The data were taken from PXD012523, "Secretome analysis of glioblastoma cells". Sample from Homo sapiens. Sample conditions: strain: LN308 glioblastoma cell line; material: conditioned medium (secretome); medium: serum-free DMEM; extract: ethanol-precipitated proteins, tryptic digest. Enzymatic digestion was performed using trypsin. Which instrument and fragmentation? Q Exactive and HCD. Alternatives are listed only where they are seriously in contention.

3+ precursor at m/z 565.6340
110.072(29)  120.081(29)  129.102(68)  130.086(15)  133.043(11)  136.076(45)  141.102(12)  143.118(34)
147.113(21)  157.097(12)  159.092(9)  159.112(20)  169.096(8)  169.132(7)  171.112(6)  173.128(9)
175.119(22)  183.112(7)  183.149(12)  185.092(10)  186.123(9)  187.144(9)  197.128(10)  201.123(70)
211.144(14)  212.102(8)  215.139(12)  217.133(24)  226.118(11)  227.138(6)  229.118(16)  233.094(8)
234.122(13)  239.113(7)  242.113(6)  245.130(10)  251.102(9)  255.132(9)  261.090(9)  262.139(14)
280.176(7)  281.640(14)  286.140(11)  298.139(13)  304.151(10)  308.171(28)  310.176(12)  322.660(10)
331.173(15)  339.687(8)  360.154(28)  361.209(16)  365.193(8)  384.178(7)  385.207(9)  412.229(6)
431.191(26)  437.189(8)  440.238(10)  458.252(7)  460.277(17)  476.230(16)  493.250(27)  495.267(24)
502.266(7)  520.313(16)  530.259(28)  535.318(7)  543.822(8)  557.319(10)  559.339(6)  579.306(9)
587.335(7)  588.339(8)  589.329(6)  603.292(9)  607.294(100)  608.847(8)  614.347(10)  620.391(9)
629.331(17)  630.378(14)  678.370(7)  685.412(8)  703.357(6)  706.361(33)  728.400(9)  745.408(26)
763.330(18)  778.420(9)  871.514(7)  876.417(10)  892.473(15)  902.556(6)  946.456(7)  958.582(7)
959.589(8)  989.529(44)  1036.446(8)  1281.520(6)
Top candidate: [+57.0215]-IHGQNVPFDAVVVDK [80%]; alternatively IH[+57.0215]GQNVPFDAVVVDK [5%]
The peaks do not settle the modification site.
Protein match: Calsyntenin-1 (CLSTN1, O94985) | Residues: 89-103 | Organism: Homo sapiens | Observed mass: 1693.880 Da
Ions assigned for the leading candidate:
Imm-H	110.07
Imm-F	120.08
y1-H2O	129.10
y1-NH3	130.09
a1	143.12
y1	147.11
b1	171.11
y2	262.14
y5^2	280.18
int. DAV	286.14
b5^2	304.15
b2	308.17
int. PFD	360.15
y3	361.21
b3	365.19
int. DAVV	385.21
int. PFDA	431.19
int. HGQN	437.19
y4	460.28
b4	493.25
y9^2	495.27
int. PFDAV	530.26
y5	559.34
b5	607.29
int. PFDAVV	629.33
y6	630.38
a6	678.37
b6	706.36
y7	745.41
y8	892.47
y9	989.53